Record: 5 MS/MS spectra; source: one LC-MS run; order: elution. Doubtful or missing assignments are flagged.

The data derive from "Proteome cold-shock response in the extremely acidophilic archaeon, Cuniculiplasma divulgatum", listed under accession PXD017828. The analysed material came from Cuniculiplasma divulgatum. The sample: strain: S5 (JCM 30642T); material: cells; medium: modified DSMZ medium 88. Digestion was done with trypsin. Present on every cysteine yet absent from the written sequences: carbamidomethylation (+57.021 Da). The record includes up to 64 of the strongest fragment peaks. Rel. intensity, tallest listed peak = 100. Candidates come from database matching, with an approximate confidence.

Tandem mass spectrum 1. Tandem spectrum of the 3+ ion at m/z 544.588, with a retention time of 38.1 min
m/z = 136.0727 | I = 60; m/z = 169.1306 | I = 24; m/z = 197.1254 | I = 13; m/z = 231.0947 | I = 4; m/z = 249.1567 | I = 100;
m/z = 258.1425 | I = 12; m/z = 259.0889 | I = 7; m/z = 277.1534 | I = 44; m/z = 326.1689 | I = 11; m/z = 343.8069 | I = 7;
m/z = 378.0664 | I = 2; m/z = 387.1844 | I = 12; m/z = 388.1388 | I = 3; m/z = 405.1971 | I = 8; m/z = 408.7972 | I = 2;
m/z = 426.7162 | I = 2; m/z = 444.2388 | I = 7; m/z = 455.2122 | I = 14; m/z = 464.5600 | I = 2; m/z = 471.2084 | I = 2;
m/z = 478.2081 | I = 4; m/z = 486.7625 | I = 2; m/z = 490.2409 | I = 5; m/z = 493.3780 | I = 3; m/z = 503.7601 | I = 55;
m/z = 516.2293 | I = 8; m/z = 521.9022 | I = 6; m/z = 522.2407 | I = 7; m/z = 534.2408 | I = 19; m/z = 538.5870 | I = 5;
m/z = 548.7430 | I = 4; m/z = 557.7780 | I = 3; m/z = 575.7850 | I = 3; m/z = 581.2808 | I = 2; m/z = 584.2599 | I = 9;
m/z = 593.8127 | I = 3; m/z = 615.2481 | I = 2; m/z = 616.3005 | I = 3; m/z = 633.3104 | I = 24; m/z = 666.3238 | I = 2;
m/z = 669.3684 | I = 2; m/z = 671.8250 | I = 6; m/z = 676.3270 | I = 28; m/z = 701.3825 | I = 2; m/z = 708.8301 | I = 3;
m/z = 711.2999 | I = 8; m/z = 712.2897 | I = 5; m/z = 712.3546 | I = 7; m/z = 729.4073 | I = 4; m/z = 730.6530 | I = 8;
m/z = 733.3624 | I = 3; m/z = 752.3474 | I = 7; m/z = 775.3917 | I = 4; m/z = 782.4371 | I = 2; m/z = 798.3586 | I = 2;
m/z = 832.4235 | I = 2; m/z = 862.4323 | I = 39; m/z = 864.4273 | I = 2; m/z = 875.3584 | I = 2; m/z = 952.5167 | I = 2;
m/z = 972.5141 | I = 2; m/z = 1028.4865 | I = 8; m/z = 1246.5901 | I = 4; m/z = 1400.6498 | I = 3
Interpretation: NTDDPVSINEDERK (confidence 0.60)
Peaks accounted for:
m/z = 136.0727 | I = 60 | assignment = ?; m/z = 169.1306 | I = 24 | assignment = ?; m/z = 197.1254 | I = 13 | assignment = ?; m/z = 231.0947 | I = 4 | assignment = ?; m/z = 249.1567 | I = 100 | assignment = ?;
m/z = 258.1425 | I = 12 | assignment = ?; m/z = 259.0889 | I = 7 | assignment = ?; m/z = 277.1534 | I = 44 | assignment = ?; m/z = 326.1689 | I = 11 | assignment = ?; m/z = 343.8069 | I = 7 | assignment = ?;
m/z = 378.0664 | I = 2 | assignment = ?; m/z = 387.1844 | I = 12 | assignment = ?; m/z = 388.1388 | I = 3 | assignment = ?; m/z = 405.1971 | I = 8 | assignment = ?; m/z = 408.7972 | I = 2 | assignment = ?;
m/z = 426.7162 | I = 2 | assignment = ?; m/z = 444.2388 | I = 7 | assignment = ?; m/z = 455.2122 | I = 14 | assignment = ?; m/z = 464.5600 | I = 2 | assignment = ?; m/z = 471.2084 | I = 2 | assignment = ?;
m/z = 478.2081 | I = 4 | assignment = ?; m/z = 486.7625 | I = 2 | assignment = ?; m/z = 490.2409 | I = 5 | assignment = ?; m/z = 493.3780 | I = 3 | assignment = ?; m/z = 503.7601 | I = 55 | assignment = ?;
m/z = 516.2293 | I = 8 | assignment = ?; m/z = 521.9022 | I = 6 | assignment = ?; m/z = 522.2407 | I = 7 | assignment = ?; m/z = 534.2408 | I = 19 | assignment = ?; m/z = 538.5870 | I = 5 | assignment = p-H2O(3+);
m/z = 548.7430 | I = 4 | assignment = ?; m/z = 557.7780 | I = 3 | assignment = ?; m/z = 575.7850 | I = 3 | assignment = ?; m/z = 581.2808 | I = 2 | assignment = ?; m/z = 584.2599 | I = 9 | assignment = ?;
m/z = 593.8127 | I = 3 | assignment = y(10)(2+); m/z = 615.2481 | I = 2 | assignment = ?; m/z = 616.3005 | I = 3 | assignment = ?; m/z = 633.3104 | I = 24 | assignment = ?; m/z = 666.3238 | I = 2 | assignment = ?;
m/z = 669.3684 | I = 2 | assignment = ?; m/z = 671.8250 | I = 6 | assignment = ?; m/z = 676.3270 | I = 28 | assignment = y(5); m/z = 701.3825 | I = 2 | assignment = ?; m/z = 708.8301 | I = 3 | assignment = y(12)(2+);
m/z = 711.2999 | I = 8 | assignment = b(7)-H2O; m/z = 712.2897 | I = 5 | assignment = b(7)-NH3; m/z = 712.3546 | I = 7 | assignment = ?; m/z = 729.4073 | I = 4 | assignment = ?; m/z = 730.6530 | I = 8 | assignment = ?;
m/z = 733.3624 | I = 3 | assignment = ?; m/z = 752.3474 | I = 7 | assignment = ?; m/z = 775.3917 | I = 4 | assignment = ?; m/z = 782.4371 | I = 2 | assignment = ?; m/z = 798.3586 | I = 2 | assignment = ?;
m/z = 832.4235 | I = 2 | assignment = ?; m/z = 862.4323 | I = 39 | assignment = ?; m/z = 864.4273 | I = 2 | assignment = ?; m/z = 875.3584 | I = 2 | assignment = ?; m/z = 952.5167 | I = 2 | assignment = ?;
m/z = 972.5141 | I = 2 | assignment = ?; m/z = 1028.4865 | I = 8 | assignment = ?; m/z = 1246.5901 | I = 4 | assignment = ?; m/z = 1400.6498 | I = 3 | assignment = ?

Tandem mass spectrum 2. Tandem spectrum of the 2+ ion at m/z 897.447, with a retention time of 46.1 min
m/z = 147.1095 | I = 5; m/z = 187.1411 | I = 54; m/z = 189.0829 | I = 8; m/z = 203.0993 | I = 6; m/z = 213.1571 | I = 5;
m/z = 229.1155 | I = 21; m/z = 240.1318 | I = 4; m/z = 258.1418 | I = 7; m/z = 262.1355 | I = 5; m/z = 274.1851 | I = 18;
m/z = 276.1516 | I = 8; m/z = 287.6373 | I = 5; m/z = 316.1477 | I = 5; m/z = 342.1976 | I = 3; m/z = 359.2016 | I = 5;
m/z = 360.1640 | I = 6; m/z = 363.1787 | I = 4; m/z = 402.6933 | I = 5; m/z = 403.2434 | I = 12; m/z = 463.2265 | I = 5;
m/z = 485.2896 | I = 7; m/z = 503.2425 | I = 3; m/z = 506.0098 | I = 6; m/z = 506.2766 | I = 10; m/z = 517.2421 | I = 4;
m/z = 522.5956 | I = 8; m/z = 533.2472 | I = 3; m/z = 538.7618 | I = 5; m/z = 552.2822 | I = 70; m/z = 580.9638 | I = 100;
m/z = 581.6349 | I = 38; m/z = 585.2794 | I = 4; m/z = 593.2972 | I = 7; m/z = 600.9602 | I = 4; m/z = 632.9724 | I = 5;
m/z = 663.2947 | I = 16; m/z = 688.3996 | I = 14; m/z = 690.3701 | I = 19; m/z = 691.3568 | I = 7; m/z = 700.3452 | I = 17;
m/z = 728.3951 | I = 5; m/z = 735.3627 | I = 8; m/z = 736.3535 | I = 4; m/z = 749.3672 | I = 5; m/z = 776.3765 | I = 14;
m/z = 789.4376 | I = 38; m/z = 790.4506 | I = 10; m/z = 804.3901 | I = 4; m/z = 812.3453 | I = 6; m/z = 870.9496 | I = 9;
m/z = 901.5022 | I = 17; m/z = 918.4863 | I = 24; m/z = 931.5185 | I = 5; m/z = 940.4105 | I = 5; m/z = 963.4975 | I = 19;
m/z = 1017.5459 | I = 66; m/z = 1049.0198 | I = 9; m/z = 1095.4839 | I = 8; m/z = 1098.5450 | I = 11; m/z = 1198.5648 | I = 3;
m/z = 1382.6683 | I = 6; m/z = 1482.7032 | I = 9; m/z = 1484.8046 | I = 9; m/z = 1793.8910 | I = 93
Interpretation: TLPGPQHGMVIGNTDEK (confidence 0.90)
Chemical formula: C76H124N22O26S
Peaks accounted for:
m/z = 147.1095 | I = 5 | assignment = ?; m/z = 187.1411 | I = 54 | assignment = a(2); m/z = 189.0829 | I = 8 | assignment = ?; m/z = 203.0993 | I = 6 | assignment = ?; m/z = 213.1571 | I = 5 | assignment = ?;
m/z = 229.1155 | I = 21 | assignment = ?; m/z = 240.1318 | I = 4 | assignment = ?; m/z = 258.1418 | I = 7 | assignment = y(2)-H2O; m/z = 262.1355 | I = 5 | assignment = ?; m/z = 274.1851 | I = 18 | assignment = ?;
m/z = 276.1516 | I = 8 | assignment = y(2); m/z = 287.6373 | I = 5 | assignment = ?; m/z = 316.1477 | I = 5 | assignment = ?; m/z = 342.1976 | I = 3 | assignment = ?; m/z = 359.2016 | I = 5 | assignment = ?;
m/z = 360.1640 | I = 6 | assignment = ?; m/z = 363.1787 | I = 4 | assignment = ?; m/z = 402.6933 | I = 5 | assignment = ?; m/z = 403.2434 | I = 12 | assignment = ?; m/z = 463.2265 | I = 5 | assignment = ?;
m/z = 485.2896 | I = 7 | assignment = ?; m/z = 503.2425 | I = 3 | assignment = ?; m/z = 506.0098 | I = 6 | assignment = ?; m/z = 506.2766 | I = 10 | assignment = ?; m/z = 517.2421 | I = 4 | assignment = ?;
m/z = 522.5956 | I = 8 | assignment = ?; m/z = 533.2472 | I = 3 | assignment = ?; m/z = 538.7618 | I = 5 | assignment = ?; m/z = 552.2822 | I = 70 | assignment = ?; m/z = 580.9638 | I = 100 | assignment = ?;
m/z = 581.6349 | I = 38 | assignment = ?; m/z = 585.2794 | I = 4 | assignment = ?; m/z = 593.2972 | I = 7 | assignment = ?; m/z = 600.9602 | I = 4 | assignment = ?; m/z = 632.9724 | I = 5 | assignment = ?;
m/z = 663.2947 | I = 16 | assignment = y(6); m/z = 688.3996 | I = 14 | assignment = ?; m/z = 690.3701 | I = 19 | assignment = ?; m/z = 691.3568 | I = 7 | assignment = ?; m/z = 700.3452 | I = 17 | assignment = ?;
m/z = 728.3951 | I = 5 | assignment = ?; m/z = 735.3627 | I = 8 | assignment = ?; m/z = 736.3535 | I = 4 | assignment = ?; m/z = 749.3672 | I = 5 | assignment = ?; m/z = 776.3765 | I = 14 | assignment = y(7);
m/z = 789.4376 | I = 38 | assignment = ?; m/z = 790.4506 | I = 10 | assignment = ?; m/z = 804.3901 | I = 4 | assignment = ?; m/z = 812.3453 | I = 6 | assignment = ?; m/z = 870.9496 | I = 9 | assignment = ?;
m/z = 901.5022 | I = 17 | assignment = ?; m/z = 918.4863 | I = 24 | assignment = ?; m/z = 931.5185 | I = 5 | assignment = ?; m/z = 940.4105 | I = 5 | assignment = ?; m/z = 963.4975 | I = 19 | assignment = ?;
m/z = 1017.5459 | I = 66 | assignment = ?; m/z = 1049.0198 | I = 9 | assignment = ?; m/z = 1095.4839 | I = 8 | assignment = ?; m/z = 1098.5450 | I = 11 | assignment = ?; m/z = 1198.5648 | I = 3 | assignment = ?;
m/z = 1382.6683 | I = 6 | assignment = ?; m/z = 1482.7032 | I = 9 | assignment = y(14); m/z = 1484.8046 | I = 9 | assignment = ?; m/z = 1793.8910 | I = 93 | assignment = p

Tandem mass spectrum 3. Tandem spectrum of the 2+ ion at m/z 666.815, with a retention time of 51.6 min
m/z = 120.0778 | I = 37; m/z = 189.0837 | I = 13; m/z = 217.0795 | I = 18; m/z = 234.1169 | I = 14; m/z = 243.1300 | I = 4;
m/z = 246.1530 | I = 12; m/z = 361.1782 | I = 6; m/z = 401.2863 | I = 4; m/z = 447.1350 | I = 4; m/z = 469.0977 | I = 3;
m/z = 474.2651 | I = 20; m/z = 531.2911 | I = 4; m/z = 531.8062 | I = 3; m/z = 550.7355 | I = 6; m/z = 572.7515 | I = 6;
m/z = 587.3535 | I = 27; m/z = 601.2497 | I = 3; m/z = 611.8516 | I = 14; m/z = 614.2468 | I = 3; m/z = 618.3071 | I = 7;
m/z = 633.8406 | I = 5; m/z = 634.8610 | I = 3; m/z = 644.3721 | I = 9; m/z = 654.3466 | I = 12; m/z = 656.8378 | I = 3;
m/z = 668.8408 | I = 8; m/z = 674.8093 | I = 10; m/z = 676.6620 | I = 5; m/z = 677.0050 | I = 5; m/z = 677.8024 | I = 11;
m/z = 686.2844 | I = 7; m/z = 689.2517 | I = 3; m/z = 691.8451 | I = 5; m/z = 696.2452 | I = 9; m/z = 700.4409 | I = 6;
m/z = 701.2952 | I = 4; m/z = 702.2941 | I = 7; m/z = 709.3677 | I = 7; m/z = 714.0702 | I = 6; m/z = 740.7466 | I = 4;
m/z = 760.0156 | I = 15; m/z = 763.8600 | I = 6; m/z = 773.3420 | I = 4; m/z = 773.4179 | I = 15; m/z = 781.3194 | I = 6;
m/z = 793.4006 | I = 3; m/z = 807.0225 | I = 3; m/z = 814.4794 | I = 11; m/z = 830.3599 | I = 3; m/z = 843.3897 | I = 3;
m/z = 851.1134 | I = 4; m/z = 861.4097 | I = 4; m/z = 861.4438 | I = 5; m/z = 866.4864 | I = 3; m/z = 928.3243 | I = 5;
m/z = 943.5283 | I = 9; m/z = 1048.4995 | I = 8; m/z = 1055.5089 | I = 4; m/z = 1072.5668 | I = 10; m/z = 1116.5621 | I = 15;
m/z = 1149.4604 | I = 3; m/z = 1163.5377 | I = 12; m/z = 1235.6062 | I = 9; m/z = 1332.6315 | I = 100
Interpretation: SEDDLELENIR (confidence 0.90)
Chemical formula: C54H89N15O24
Peaks accounted for:
m/z = 120.0778 | I = 37 | assignment = ?; m/z = 189.0837 | I = 13 | assignment = a(2); m/z = 217.0795 | I = 18 | assignment = b(2); m/z = 234.1169 | I = 14 | assignment = ?; m/z = 243.1300 | I = 4 | assignment = ?;
m/z = 246.1530 | I = 12 | assignment = ?; m/z = 361.1782 | I = 6 | assignment = ?; m/z = 401.2863 | I = 4 | assignment = ?; m/z = 447.1350 | I = 4 | assignment = b(4); m/z = 469.0977 | I = 3 | assignment = ?;
m/z = 474.2651 | I = 20 | assignment = ?; m/z = 531.2911 | I = 4 | assignment = y(4); m/z = 531.8062 | I = 3 | assignment = ?; m/z = 550.7355 | I = 6 | assignment = ?; m/z = 572.7515 | I = 6 | assignment = ?;
m/z = 587.3535 | I = 27 | assignment = ?; m/z = 601.2497 | I = 3 | assignment = ?; m/z = 611.8516 | I = 14 | assignment = ?; m/z = 614.2468 | I = 3 | assignment = ?; m/z = 618.3071 | I = 7 | assignment = ?;
m/z = 633.8406 | I = 5 | assignment = ?; m/z = 634.8610 | I = 3 | assignment = ?; m/z = 644.3721 | I = 9 | assignment = y(5); m/z = 654.3466 | I = 12 | assignment = ?; m/z = 656.8378 | I = 3 | assignment = ?;
m/z = 668.8408 | I = 8 | assignment = ?; m/z = 674.8093 | I = 10 | assignment = ?; m/z = 676.6620 | I = 5 | assignment = ?; m/z = 677.0050 | I = 5 | assignment = ?; m/z = 677.8024 | I = 11 | assignment = ?;
m/z = 686.2844 | I = 7 | assignment = ?; m/z = 689.2517 | I = 3 | assignment = b(6); m/z = 691.8451 | I = 5 | assignment = ?; m/z = 696.2452 | I = 9 | assignment = ?; m/z = 700.4409 | I = 6 | assignment = ?;
m/z = 701.2952 | I = 4 | assignment = ?; m/z = 702.2941 | I = 7 | assignment = ?; m/z = 709.3677 | I = 7 | assignment = ?; m/z = 714.0702 | I = 6 | assignment = ?; m/z = 740.7466 | I = 4 | assignment = ?;
m/z = 760.0156 | I = 15 | assignment = ?; m/z = 763.8600 | I = 6 | assignment = ?; m/z = 773.3420 | I = 4 | assignment = ?; m/z = 773.4179 | I = 15 | assignment = y(6); m/z = 781.3194 | I = 6 | assignment = ?;
m/z = 793.4006 | I = 3 | assignment = ?; m/z = 807.0225 | I = 3 | assignment = ?; m/z = 814.4794 | I = 11 | assignment = ?; m/z = 830.3599 | I = 3 | assignment = ?; m/z = 843.3897 | I = 3 | assignment = ?;
m/z = 851.1134 | I = 4 | assignment = ?; m/z = 861.4097 | I = 4 | assignment = ?; m/z = 861.4438 | I = 5 | assignment = ?; m/z = 866.4864 | I = 3 | assignment = ?; m/z = 928.3243 | I = 5 | assignment = ?;
m/z = 943.5283 | I = 9 | assignment = ?; m/z = 1048.4995 | I = 8 | assignment = ?; m/z = 1055.5089 | I = 4 | assignment = ?; m/z = 1072.5668 | I = 10 | assignment = ?; m/z = 1116.5621 | I = 15 | assignment = y(9);
m/z = 1149.4604 | I = 3 | assignment = ?; m/z = 1163.5377 | I = 12 | assignment = ?; m/z = 1235.6062 | I = 9 | assignment = ?; m/z = 1332.6315 | I = 100 | assignment = p

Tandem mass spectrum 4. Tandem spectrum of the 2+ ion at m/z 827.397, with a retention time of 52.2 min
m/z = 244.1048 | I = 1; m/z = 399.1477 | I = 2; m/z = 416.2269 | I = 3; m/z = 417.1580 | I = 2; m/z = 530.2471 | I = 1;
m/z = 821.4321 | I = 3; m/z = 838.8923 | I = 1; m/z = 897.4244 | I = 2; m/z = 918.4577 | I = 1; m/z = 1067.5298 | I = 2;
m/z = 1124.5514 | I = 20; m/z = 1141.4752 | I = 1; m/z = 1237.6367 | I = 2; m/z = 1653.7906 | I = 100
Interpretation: EASEIGGLTEEEVYK (confidence 0.90)
Chemical formula: C71H112N16O29
Peaks accounted for:
m/z = 244.1048 | I = 1 | assignment = ?; m/z = 399.1477 | I = 2 | assignment = ?; m/z = 416.2269 | I = 3 | assignment = ?; m/z = 417.1580 | I = 2 | assignment = ?; m/z = 530.2471 | I = 1 | assignment = b(5);
m/z = 821.4321 | I = 3 | assignment = ?; m/z = 838.8923 | I = 1 | assignment = ?; m/z = 897.4244 | I = 2 | assignment = y(7); m/z = 918.4577 | I = 1 | assignment = ?; m/z = 1067.5298 | I = 2 | assignment = y(9);
m/z = 1124.5514 | I = 20 | assignment = y(10); m/z = 1141.4752 | I = 1 | assignment = ?; m/z = 1237.6367 | I = 2 | assignment = y(11); m/z = 1653.7906 | I = 100 | assignment = p

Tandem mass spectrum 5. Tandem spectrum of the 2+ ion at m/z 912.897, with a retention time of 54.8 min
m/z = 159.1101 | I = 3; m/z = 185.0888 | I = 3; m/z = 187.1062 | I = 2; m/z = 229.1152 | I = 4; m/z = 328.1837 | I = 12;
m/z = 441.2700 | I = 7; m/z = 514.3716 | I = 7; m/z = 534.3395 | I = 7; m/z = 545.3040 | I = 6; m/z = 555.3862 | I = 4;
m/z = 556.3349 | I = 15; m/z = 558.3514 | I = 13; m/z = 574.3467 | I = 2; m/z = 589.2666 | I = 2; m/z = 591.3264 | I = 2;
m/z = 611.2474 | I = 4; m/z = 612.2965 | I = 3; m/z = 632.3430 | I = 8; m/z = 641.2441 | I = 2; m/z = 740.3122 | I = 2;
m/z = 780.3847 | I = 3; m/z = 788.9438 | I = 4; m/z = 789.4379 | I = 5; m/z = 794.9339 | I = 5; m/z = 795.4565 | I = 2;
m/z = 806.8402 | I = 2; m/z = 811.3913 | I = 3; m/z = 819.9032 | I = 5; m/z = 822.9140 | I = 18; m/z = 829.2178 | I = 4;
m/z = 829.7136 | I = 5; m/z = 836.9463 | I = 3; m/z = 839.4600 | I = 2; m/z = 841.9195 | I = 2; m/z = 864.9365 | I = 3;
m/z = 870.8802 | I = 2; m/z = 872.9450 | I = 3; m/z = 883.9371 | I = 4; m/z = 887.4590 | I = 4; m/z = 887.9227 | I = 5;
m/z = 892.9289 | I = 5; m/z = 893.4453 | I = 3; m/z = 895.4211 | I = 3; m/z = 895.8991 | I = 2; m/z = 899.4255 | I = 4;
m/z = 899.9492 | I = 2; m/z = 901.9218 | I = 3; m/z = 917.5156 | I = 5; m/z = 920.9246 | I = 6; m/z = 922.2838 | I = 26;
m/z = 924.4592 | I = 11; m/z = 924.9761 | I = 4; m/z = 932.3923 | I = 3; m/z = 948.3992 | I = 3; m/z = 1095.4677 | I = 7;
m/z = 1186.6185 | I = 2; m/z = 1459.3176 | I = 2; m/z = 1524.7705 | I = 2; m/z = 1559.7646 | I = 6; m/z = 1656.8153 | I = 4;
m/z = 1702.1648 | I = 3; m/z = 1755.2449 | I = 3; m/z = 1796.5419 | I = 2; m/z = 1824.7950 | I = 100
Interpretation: VETDEGVFEEEMDAPK (confidence 0.60)
Peaks accounted for:
m/z = 159.1101 | I = 3 | assignment = ?; m/z = 185.0888 | I = 3 | assignment = ?; m/z = 187.1062 | I = 2 | assignment = ?; m/z = 229.1152 | I = 4 | assignment = b(2); m/z = 328.1837 | I = 12 | assignment = ?;
m/z = 441.2700 | I = 7 | assignment = ?; m/z = 514.3716 | I = 7 | assignment = ?; m/z = 534.3395 | I = 7 | assignment = ?; m/z = 545.3040 | I = 6 | assignment = ?; m/z = 555.3862 | I = 4 | assignment = ?;
m/z = 556.3349 | I = 15 | assignment = ?; m/z = 558.3514 | I = 13 | assignment = ?; m/z = 574.3467 | I = 2 | assignment = ?; m/z = 589.2666 | I = 2 | assignment = y(10)-NH3(2+); m/z = 591.3264 | I = 2 | assignment = ?;
m/z = 611.2474 | I = 4 | assignment = ?; m/z = 612.2965 | I = 3 | assignment = ?; m/z = 632.3430 | I = 8 | assignment = ?; m/z = 641.2441 | I = 2 | assignment = ?; m/z = 740.3122 | I = 2 | assignment = ?;
m/z = 780.3847 | I = 3 | assignment = ?; m/z = 788.9438 | I = 4 | assignment = ?; m/z = 789.4379 | I = 5 | assignment = ?; m/z = 794.9339 | I = 5 | assignment = ?; m/z = 795.4565 | I = 2 | assignment = ?;
m/z = 806.8402 | I = 2 | assignment = ?; m/z = 811.3913 | I = 3 | assignment = ?; m/z = 819.9032 | I = 5 | assignment = ?; m/z = 822.9140 | I = 18 | assignment = ?; m/z = 829.2178 | I = 4 | assignment = ?;
m/z = 829.7136 | I = 5 | assignment = ?; m/z = 836.9463 | I = 3 | assignment = ?; m/z = 839.4600 | I = 2 | assignment = ?; m/z = 841.9195 | I = 2 | assignment = ?; m/z = 864.9365 | I = 3 | assignment = ?;
m/z = 870.8802 | I = 2 | assignment = ?; m/z = 872.9450 | I = 3 | assignment = ?; m/z = 883.9371 | I = 4 | assignment = ?; m/z = 887.4590 | I = 4 | assignment = ?; m/z = 887.9227 | I = 5 | assignment = ?;
m/z = 892.9289 | I = 5 | assignment = ?; m/z = 893.4453 | I = 3 | assignment = ?; m/z = 895.4211 | I = 3 | assignment = ?; m/z = 895.8991 | I = 2 | assignment = ?; m/z = 899.4255 | I = 4 | assignment = ?;
m/z = 899.9492 | I = 2 | assignment = ?; m/z = 901.9218 | I = 3 | assignment = ?; m/z = 917.5156 | I = 5 | assignment = ?; m/z = 920.9246 | I = 6 | assignment = ?; m/z = 922.2838 | I = 26 | assignment = ?;
m/z = 924.4592 | I = 11 | assignment = ?; m/z = 924.9761 | I = 4 | assignment = ?; m/z = 932.3923 | I = 3 | assignment = ?; m/z = 948.3992 | I = 3 | assignment = y(8); m/z = 1095.4677 | I = 7 | assignment = y(9);
m/z = 1186.6185 | I = 2 | assignment = ?; m/z = 1459.3176 | I = 2 | assignment = ?; m/z = 1524.7705 | I = 2 | assignment = ?; m/z = 1559.7646 | I = 6 | assignment = ?; m/z = 1656.8153 | I = 4 | assignment = ?;
m/z = 1702.1648 | I = 3 | assignment = ?; m/z = 1755.2449 | I = 3 | assignment = ?; m/z = 1796.5419 | I = 2 | assignment = ?; m/z = 1824.7950 | I = 100 | assignment = p